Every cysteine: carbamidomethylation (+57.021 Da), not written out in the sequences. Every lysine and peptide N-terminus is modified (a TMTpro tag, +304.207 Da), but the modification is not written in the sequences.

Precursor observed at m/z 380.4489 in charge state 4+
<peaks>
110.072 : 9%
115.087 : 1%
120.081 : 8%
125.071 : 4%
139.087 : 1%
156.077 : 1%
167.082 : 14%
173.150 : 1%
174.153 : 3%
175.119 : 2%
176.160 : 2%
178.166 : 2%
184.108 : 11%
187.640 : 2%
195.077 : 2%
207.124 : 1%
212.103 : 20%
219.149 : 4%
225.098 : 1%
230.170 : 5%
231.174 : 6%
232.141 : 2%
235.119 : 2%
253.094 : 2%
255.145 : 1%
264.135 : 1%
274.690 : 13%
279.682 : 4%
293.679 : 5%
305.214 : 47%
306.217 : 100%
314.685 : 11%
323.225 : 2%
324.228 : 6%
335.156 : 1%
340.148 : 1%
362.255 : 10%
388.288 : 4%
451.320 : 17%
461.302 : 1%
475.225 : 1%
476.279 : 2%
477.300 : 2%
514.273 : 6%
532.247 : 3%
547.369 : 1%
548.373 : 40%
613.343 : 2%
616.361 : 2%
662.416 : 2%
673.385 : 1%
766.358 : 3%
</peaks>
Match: PVDHPHGGGEGR
Confidence in the match: 0.90
Mods: only the fixed ones
Calculated mass: 1517.7660 Da
Order not shown by the fragments: P1-D3, G8-E10
Peak labels:
305.21,cleaved tag
110.07,imm. H
532.25,y6
766.36,y8
175.12,y1
232.14,y2
616.36,b3
335.16,y7++
475.23,y5

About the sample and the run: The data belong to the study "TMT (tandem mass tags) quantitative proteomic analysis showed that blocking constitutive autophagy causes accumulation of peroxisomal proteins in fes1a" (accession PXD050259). Source species: Arabidopsis thaliana. Recorded for this sample: material: seedlings; medium: MS solid medium. The protease used was trypsin. Acquisition details: instrument Q Exactive HF, fragmentation HCD.